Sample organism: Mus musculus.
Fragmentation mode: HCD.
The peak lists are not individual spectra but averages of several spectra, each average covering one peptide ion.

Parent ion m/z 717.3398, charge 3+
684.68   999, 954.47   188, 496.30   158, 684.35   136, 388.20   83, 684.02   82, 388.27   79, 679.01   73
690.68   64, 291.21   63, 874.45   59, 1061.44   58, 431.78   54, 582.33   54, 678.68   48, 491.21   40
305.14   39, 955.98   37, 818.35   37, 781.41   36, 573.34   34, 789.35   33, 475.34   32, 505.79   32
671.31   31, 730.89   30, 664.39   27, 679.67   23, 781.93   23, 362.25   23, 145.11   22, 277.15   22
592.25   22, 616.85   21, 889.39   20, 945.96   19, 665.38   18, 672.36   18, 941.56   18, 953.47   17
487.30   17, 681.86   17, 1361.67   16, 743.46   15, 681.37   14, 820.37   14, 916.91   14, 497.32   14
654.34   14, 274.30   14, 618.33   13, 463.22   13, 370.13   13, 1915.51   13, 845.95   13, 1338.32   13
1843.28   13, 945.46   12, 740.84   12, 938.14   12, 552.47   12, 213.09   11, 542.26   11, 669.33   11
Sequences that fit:
* (itraq4)-C(cam)GETVES(ph)GDEK(itraq4)DLAK(itraq4) - 99%
PTMs: an iTRAQ 4-plex tag on the N-terminus, carbamidomethylation on C1, phosphorylation on S7, an iTRAQ 4-plex tag on K11 and an iTRAQ 4-plex tag on K15
Elemental formula: C77[13C]9H145N21[15N]3O35PS
Explained intensity: 59%
Bonds covered: 10 of 14
From protein: Lariat debranching enzyme (Dbr1, Q923B1)
Peak assignments:
145.11 cleaved tag
277.15 a1
291.21 y1
305.14 b1
362.25 y2
431.78 y5²⁺
475.34 y3
487.30 y6-H2O²⁺
491.21 b3
496.30 y6²⁺
582.33 y8²⁺
592.25 b4
616.85 y9-H3PO4²⁺
681.37 y10-H3PO4²⁺
681.86 y10-H3PO4²⁺ 13C
684.68 parent-H3PO4³⁺
730.89 y11-H3PO4²⁺
781.41 y12-H3PO4²⁺
781.93 y12-H3PO4²⁺ 13C
789.35 b12-H3PO4²⁺
820.37 b6
874.45 y14-H3PO4²⁺
889.39 b7-H3PO4
1061.44 b9-H3PO4